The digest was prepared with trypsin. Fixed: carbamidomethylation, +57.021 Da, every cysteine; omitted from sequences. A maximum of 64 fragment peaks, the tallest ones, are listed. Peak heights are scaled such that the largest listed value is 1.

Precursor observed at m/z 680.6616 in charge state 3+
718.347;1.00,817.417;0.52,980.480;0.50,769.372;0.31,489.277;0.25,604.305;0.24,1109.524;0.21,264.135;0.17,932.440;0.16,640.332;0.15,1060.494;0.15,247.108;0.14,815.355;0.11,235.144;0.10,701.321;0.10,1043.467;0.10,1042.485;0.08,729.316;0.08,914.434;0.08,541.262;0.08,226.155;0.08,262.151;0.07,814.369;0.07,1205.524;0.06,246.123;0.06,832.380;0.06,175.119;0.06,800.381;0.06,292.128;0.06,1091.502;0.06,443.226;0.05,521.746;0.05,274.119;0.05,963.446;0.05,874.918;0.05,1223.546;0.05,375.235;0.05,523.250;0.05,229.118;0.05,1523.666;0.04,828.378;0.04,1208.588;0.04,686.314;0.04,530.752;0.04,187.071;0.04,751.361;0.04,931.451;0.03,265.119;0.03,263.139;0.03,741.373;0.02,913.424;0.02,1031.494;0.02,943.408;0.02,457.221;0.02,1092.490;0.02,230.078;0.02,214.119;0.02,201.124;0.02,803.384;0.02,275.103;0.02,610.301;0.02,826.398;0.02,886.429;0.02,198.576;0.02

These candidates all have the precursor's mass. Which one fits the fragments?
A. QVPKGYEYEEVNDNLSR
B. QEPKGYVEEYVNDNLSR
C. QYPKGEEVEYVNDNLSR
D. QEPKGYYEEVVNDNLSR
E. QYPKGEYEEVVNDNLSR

Answer C: QYPKGEEVEYVNDNLSR.

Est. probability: 99%
Fragment ions: 175.119 y1; 262.151 y2; 375.235 y3; 489.277 y4; 604.305 y5; 718.347 y6; 817.417 y7; 980.480 y8; 1109.524 y9; 1208.588 y10; 826.398 y14^2; 874.918 y15^2; 292.128 b2; 832.380 b7; 931.451 b8; 1060.494 b9; 530.752 b9^2; 1223.546 b10; 701.321 y6-NH3; 800.381 y7-NH3; 963.446 y8-NH3; 1091.502 y9-H2O; 1092.490 y9-NH3; 274.119 b2-H2O; 275.103 b2-NH3; 686.314 b6-NH3; 814.369 b7-H2O; 815.355 b7-NH3; 914.434 b8-NH3; 457.221 b8-H2O^2; 1042.485 b9-H2O; 1043.467 b9-NH3; 521.746 b9-H2O^2; 264.135 a2; 187.071 int(GE); 201.124 int(LS); 214.119 int(VN); 226.155 int(PK); 229.118 int(EV); 230.078 int(ND); 235.144 int(YV-CO); 263.139 int(YV); 541.262 int(PKGEE); 640.332 int(PKGEEV)